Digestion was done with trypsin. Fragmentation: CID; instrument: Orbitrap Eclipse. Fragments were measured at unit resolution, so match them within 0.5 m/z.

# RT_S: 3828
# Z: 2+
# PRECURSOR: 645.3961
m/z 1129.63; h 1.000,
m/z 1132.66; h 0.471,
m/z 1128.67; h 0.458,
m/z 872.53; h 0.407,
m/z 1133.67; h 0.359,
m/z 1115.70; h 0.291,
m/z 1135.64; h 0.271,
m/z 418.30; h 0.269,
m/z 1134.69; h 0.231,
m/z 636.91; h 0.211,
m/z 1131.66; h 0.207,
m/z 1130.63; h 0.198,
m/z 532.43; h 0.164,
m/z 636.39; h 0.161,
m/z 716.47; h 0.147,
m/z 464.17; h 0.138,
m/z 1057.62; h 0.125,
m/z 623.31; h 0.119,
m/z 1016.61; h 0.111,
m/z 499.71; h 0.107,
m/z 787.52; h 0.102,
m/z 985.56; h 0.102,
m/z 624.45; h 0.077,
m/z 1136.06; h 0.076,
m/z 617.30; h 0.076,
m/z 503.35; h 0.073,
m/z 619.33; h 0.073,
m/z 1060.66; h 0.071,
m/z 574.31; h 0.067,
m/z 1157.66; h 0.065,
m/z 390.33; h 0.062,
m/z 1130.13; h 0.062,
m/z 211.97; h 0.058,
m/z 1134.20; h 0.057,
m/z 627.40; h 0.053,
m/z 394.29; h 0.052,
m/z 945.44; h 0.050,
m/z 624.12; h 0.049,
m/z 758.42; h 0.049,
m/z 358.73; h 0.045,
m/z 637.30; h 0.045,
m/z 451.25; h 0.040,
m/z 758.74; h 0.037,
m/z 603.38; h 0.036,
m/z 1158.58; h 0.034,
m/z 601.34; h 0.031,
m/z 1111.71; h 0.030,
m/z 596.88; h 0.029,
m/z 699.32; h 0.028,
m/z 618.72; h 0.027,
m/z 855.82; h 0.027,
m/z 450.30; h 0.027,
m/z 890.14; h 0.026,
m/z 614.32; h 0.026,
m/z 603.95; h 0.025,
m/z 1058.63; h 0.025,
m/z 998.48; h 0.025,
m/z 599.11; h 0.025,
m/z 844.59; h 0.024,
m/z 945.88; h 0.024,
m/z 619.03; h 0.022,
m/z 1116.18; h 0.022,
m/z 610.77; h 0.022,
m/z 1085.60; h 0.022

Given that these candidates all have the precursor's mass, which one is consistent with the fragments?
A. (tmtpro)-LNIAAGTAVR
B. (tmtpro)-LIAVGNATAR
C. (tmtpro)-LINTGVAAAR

Answer A: (tmtpro)-LNIAAGTAVR. Match counts for b and y ions: 12 for A, 5 for B and 3 for C.

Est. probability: 99%
Fragment ions:
- 390.33: a1
- 418.30: b1
- 503.35: y5
- 532.43: b2
- 574.31: y6
- 636.39: p-H2O 2+
- 716.47: b4
- 758.42: y8
- 787.52: b5
- 844.59: b6
- 872.53: y9
- 945.44: b7
- 1016.61: b8
- 1115.70: b9